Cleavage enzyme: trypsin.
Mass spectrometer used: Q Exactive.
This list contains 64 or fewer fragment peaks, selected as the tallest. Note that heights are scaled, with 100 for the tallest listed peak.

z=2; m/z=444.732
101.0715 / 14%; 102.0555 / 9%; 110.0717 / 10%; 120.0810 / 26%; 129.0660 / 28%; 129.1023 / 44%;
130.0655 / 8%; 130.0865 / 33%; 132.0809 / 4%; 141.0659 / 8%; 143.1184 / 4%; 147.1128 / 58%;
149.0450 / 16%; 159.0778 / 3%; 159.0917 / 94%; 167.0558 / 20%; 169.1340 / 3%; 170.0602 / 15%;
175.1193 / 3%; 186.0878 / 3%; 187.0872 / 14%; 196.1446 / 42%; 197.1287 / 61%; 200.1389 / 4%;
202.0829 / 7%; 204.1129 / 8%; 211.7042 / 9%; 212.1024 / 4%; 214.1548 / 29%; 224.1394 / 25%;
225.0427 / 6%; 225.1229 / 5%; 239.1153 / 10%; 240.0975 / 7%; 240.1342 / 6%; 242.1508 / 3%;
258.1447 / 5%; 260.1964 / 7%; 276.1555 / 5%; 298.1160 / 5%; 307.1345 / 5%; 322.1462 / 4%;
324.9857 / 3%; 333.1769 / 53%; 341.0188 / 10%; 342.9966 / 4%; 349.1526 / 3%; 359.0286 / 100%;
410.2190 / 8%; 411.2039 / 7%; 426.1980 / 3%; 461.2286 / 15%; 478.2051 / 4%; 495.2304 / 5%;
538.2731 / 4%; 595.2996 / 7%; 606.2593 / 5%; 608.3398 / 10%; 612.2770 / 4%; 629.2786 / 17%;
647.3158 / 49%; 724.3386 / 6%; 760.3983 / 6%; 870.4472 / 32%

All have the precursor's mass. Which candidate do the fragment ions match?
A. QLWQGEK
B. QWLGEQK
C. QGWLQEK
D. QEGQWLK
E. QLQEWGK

A: QLWQGEK. Matched b and y ions per candidate: 6 for A, 3 for B, 4 for C, 4 for D and 4 for E.

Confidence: 99%
Explained peaks: 101.0715 is a1; 102.0555 is immonium E; 129.1023 is y1-H2O; 130.0865 is y1-NH3; 147.1128 is y1; 159.0917 is immonium W; 186.0878 is internal QG; 214.1548 is a2; 224.1394 is b2-H2O; 225.1229 is b2-NH3; 242.1508 is b2; 258.1447 is y2-H2O; 276.1555 is y2; 333.1769 is y3; 410.2190 is b3-H2O; 411.2039 is b3-NH3; 538.2731 is b4-H2O; 595.2996 is b5-H2O; 647.3158 is y5; 724.3386 is b6-H2O; 760.3983 is y6